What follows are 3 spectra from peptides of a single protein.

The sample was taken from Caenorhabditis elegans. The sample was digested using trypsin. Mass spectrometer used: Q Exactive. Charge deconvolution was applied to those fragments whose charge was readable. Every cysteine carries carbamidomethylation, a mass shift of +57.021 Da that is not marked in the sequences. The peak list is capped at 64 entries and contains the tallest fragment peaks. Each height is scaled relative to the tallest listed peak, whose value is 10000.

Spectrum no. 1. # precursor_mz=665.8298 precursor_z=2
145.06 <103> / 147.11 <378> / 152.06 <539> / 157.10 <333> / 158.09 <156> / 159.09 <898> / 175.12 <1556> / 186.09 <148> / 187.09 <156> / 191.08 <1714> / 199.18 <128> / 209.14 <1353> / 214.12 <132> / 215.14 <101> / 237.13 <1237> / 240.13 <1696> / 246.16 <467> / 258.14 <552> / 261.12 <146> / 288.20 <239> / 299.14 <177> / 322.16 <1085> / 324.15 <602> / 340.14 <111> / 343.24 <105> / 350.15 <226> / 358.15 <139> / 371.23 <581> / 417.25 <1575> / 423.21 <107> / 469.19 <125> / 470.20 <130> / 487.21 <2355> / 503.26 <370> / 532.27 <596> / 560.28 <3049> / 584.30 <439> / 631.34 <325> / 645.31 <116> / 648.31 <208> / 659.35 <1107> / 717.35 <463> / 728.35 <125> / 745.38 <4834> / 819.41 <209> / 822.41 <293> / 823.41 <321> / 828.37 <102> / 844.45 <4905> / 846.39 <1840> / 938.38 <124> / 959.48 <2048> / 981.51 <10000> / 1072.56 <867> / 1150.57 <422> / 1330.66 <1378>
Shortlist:
  YWHVNVDLER, probability 0.99
Peak labels: 158.09 (y1-NH3), 159.09 (immonium W), 175.12 (y1), 209.14 (int(HV-CO)), 214.12 (int(VN)), 237.13 (int(HV)), 322.16 (a2), 324.15 (int(WH)), 350.15 (b2), 417.25 (y3), 423.21 (int(WHV)), 487.21 (b3), 532.27 (y4), 584.30 (y9++), 631.34 (y5), 728.35 (y6-NH3), 745.38 (y6), 844.45 (y7), 981.51 (y8), 1150.57 (y9-NH3), 1330.66 (prec)

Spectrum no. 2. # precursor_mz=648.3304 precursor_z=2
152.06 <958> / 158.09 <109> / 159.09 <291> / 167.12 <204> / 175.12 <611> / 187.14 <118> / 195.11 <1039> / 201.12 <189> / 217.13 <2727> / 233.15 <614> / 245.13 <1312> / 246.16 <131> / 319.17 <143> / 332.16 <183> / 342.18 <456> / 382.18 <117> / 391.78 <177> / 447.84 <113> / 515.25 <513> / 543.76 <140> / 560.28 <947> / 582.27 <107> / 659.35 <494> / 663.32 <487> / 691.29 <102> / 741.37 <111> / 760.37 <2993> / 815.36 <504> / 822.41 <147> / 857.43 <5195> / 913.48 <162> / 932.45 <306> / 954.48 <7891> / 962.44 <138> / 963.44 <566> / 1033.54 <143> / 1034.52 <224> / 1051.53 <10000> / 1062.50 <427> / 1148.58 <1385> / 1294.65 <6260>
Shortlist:
  FPPPPPPYGGGGR, probability 0.99
Peak labels: 158.09 (y1-NH3), 167.12 (int(PP-CO)), 175.12 (y1), 195.11 (int(PP)), 217.13 (a2), 245.13 (b2), 332.16 (y7++), 342.18 (b3), 663.32 (y7), 760.37 (y8), 857.43 (y9), 954.48 (y10), 1051.53 (y11), 1148.58 (y12)

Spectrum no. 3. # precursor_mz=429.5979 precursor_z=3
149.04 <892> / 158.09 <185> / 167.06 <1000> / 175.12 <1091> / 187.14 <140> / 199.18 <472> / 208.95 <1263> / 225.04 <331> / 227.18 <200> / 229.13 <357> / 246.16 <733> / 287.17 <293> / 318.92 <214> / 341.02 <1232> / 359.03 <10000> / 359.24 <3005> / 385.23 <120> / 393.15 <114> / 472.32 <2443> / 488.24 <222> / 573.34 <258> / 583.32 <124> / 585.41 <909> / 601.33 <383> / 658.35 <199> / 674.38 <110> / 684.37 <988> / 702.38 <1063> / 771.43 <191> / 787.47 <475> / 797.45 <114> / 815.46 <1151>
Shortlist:
  TTRELTLILAR, probability 0.99
Peak labels: 158.09 (y1-NH3), 175.12 (y1), 199.18 (int(LI-CO)), 227.18 (int(LI)), 229.13 (y2-NH3), 246.16 (y2), 359.24 (y3), 472.32 (y4), 488.24 (b4), 573.34 (a5), 583.32 (b5-H2O), 585.41 (y5), 601.33 (b5), 674.38 (a6), 684.37 (b6-H2O), 702.38 (b6), 787.47 (a7), 797.45 (b7-H2O), 815.46 (b7)

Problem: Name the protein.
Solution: C3H1-type domain-containing protein (CELE_Y53G8AR.9, Q9N3F7).

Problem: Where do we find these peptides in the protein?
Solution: TTRELTLILAR (120-130), YWHVNVDLER (164-173), FPPPPPPYGGGGR (211-223).

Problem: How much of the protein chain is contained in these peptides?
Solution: The protein has 315 residues and they cover 34 of them (11%).